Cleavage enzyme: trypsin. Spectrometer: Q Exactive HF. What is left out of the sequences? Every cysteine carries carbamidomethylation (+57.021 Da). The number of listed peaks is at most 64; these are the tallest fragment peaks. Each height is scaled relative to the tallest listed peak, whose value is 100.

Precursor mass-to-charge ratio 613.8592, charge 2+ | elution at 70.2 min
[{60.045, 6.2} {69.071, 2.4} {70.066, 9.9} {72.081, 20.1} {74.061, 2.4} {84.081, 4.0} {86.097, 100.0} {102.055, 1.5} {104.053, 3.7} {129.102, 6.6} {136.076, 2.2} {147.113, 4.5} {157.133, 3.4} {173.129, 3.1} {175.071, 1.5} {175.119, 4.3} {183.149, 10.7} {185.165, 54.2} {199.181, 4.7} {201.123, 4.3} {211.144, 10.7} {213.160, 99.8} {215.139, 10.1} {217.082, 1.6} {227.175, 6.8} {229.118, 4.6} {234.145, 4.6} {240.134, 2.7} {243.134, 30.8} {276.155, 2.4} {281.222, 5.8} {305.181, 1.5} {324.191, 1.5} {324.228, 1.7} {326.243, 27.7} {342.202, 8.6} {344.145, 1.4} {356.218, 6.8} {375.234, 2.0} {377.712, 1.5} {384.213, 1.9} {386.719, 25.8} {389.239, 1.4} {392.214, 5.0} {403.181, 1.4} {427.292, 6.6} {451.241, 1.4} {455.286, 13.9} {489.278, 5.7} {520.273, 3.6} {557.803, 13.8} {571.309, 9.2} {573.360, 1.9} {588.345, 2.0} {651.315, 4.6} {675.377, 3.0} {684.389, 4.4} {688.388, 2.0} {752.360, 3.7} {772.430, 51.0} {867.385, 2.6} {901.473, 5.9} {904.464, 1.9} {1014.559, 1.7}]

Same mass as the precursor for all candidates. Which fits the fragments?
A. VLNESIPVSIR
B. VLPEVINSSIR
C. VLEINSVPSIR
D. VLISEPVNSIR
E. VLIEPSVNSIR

Candidate E: VLIEPSVNSIR. b and y ions matched to peaks: 4 for A, 4 for B, 8 for C, 9 for D and 13 for E.

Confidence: almost certain
Fragment ions: y1 175.119, y3 375.234, y4 489.278, y5 588.345, y6 675.377, y7 772.430, y7 2+ 386.719, y8 901.473, y8 2+ 451.241, y9 1014.559, b2 213.160, b3 326.243, b4 455.286, y7-H2O 2+ 377.712, a2 185.165, a4 427.292, int. SI-CO 173.129, int. LI-CO 199.181, int. SI 201.123, int. IE-CO 215.139, int. LI 227.175, int. IE 243.134, int. LIE 356.218, immonium S 60.045, immonium P 70.066, immonium V 72.081, immonium L/I 86.097, immonium E 102.055
Apparently also in the isolation window: KVDEVISSLDTMQSASK (3+), giving y1 147.113, y2 234.145, y3 305.181, y4 392.214, y5 520.273, b5 571.309, y6 651.315, b6 684.389, y7 752.360, y8 867.385